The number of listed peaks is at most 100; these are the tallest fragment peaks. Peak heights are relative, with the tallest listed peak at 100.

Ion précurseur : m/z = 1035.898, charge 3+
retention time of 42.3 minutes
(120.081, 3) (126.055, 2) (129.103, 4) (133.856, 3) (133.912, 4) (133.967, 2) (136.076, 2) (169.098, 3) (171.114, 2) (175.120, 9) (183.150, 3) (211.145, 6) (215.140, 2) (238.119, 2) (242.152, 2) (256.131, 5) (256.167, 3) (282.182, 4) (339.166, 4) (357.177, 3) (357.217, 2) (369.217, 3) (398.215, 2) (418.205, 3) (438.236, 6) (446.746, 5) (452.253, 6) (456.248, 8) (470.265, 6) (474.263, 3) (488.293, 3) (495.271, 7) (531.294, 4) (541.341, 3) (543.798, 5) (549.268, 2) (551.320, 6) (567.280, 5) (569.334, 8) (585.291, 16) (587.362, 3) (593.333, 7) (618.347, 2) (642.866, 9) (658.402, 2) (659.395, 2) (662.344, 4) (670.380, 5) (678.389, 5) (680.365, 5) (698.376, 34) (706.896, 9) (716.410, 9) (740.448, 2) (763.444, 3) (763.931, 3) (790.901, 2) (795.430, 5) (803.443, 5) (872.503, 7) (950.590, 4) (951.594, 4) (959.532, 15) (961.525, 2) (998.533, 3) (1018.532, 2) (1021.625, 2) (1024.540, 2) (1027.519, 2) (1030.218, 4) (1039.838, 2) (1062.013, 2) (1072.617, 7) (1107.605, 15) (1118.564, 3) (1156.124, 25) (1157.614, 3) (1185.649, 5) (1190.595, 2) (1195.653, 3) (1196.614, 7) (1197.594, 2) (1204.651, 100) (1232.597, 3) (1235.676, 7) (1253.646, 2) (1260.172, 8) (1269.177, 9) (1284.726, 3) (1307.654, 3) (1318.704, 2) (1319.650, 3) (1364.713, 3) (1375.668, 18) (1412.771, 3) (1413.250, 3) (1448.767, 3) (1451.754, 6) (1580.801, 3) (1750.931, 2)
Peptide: IPASTVEPPPPVVAGLESEYISGVGKLQDR 0.60 or PIASTVEPPPPVVAGLESEYISGVGKLQDR 0.40
The peaks leave doubt about the order of one residue pair.
Assigned peaks under the best match: y1 = 175.120 | y3 = 418.205 | y4 = 531.294 | y5 = 659.395 | y6 = 716.410 | y8 = 872.503 | y9 = 959.532 | y10 = 1072.617 | y11 = 1235.676 | y11^2+ = 618.347 | y12 = 1364.713 | y13 = 1451.754 | y14 = 1580.801 | y14^2+ = 790.901 | y16 = 1750.931 | y21^2+ = 1107.605 | y22^2+ = 1156.124 | y23^2+ = 1204.651 | y24^2+ = 1269.177 | y25^2+ = 1318.704 | b2 = 211.145 | b3 = 282.182 | b4 = 369.217 | b5 = 470.265 | b6 = 569.334 | b7 = 698.376 | b8 = 795.430 | b12 = 1185.649 | b13 = 1284.726 | b15 = 1412.771 | y23-H2O^2+ = 1195.653 | y24-H2O^2+ = 1260.172 | b5-H2O = 452.253 | b6-H2O = 551.320 | b7-H2O = 680.365 | a2 = 183.150 | a6 = 541.341 | a7 = 670.380 | parent-NH3^3+ = 1030.218 | int(PA) = 169.098 | int(VA) = 171.114 | int(PAS-H2O) = 238.119 | int(LQ) = 242.152 | int(PAS) = 256.131 | int(LQD) = 357.177 | int(ISGV) = 357.217 | int(PASTV) = 456.248 | int(PPPPV) = 488.293 | int(PASTVE) = 585.291 | int(PPPPVV) = 587.362 | immonium Y = 136.076

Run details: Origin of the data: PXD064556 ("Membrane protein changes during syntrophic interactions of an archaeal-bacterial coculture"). The study's record names Nitratidesulfovibrio vulgaris str. Hildenborough and Methanococcus maripaludis S2. Peptides were generated by digestion with trypsin. The fragmentation method was HCD, and the measurements were made on Orbitrap Exploris 480.